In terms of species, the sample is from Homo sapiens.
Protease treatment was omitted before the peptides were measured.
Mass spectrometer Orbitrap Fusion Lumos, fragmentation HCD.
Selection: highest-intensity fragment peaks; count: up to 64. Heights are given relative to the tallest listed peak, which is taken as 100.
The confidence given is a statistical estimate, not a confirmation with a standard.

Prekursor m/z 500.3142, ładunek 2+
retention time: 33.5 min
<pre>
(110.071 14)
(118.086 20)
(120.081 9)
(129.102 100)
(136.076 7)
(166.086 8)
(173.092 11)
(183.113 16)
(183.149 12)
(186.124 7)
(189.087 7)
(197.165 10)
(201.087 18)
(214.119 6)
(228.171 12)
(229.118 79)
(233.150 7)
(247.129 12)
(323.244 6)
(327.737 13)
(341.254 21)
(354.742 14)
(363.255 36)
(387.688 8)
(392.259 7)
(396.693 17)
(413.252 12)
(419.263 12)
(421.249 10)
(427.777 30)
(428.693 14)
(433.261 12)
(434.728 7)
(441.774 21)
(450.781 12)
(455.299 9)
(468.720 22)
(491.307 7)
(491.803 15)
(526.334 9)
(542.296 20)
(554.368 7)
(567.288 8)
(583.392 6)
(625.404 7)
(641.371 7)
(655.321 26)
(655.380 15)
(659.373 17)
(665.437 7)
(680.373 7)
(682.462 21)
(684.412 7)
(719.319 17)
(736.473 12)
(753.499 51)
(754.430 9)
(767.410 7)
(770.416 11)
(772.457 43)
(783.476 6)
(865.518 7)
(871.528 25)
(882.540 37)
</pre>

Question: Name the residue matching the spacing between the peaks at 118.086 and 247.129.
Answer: Observed difference: 129.043. Matching residue: glutamate (E). Residue mass: 129.043.

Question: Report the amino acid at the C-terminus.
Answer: Valine, symbol V.

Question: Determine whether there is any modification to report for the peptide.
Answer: None to report.

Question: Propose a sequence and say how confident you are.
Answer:
1. KVIKNVAEV (prob. 99%)

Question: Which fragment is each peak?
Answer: 118.086 [y1+]; 173.092 [internal AE-CO]; 186.124 [internal NV-CO]; 201.087 [internal AE]; 214.119 [internal NV]; 228.171 [b2+]; 229.118 [y2-H2O+]; 247.129 [y2+]; 323.244 [b3-H2O+]; 341.254 [b3+]; 413.252 [internal KNVA]; 433.261 [b8-NH3++]; 441.774 [b8++]; 455.299 [internal VIKN]; 491.307 [parent-H2O++]; 491.803 [parent-NH3++]; 583.392 [b5+]; 659.373 [y6+]; 665.437 [b6-NH3+]; 682.462 [b6+]; 736.473 [b7-NH3+]; 753.499 [b7+]; 772.457 [y7+]; 865.518 [b8-NH3+]; 871.528 [y8+]; 882.540 [b8+]

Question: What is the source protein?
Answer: Cytochrome P450 2E1 (CYP2E1, P05181), residues 234 to 242.

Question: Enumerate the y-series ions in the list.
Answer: y1, y2, y6, y7 and y8.

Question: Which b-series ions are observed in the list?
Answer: b2, b3, b5, b6, b7 and b8.

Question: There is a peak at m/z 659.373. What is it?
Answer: Assignment for m/z 659.373: y6+, i.e. the last 6 residues (KNVAEV), charge 1+.